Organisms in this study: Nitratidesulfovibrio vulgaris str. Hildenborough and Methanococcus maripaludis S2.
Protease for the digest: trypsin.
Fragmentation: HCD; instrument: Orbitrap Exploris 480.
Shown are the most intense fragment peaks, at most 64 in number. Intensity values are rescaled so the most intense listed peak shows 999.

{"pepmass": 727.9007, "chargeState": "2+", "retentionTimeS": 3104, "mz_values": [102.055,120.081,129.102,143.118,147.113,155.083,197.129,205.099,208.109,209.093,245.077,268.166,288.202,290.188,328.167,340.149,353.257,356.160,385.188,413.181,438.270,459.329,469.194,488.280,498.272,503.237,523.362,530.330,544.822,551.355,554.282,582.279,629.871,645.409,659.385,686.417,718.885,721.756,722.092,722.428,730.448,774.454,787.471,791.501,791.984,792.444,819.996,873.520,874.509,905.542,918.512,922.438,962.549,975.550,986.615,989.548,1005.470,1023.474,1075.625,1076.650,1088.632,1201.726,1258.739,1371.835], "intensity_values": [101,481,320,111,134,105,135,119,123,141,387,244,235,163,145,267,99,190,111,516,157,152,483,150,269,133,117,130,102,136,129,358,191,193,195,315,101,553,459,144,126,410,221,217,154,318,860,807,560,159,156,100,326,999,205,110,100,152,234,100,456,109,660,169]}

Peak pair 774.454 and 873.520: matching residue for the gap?
Spacing 99.066 -> valine (V), residue mass 99.068.

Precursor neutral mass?
Multiplying (m/z − 1.00728) by 2 gives a neutral mass of 1453.787 Da.

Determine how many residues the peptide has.
Residues: 12.

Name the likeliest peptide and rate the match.
(-17.03)-QLDEIVEWALKK
Reliability: 99%

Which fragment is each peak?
[(102.055, "immonium E"), (129.102, "y1-H2O"), (147.113, "y1"), (197.129, "a2"), (340.149, "b3"), (459.329, "y4"), (469.194, "b4"), (554.282, "a5"), (582.279, "b5"), (645.409, "y5"), (774.454, "y6"), (873.520, "y7"), (986.615, "y8")]
Probably mixed in: QPFGIGPIIGLITSKELEIR [z=3] - y2 288.202, y4 530.330, y6 787.471, y8 975.550, y9 1088.632, y10 1201.726, y11 1258.739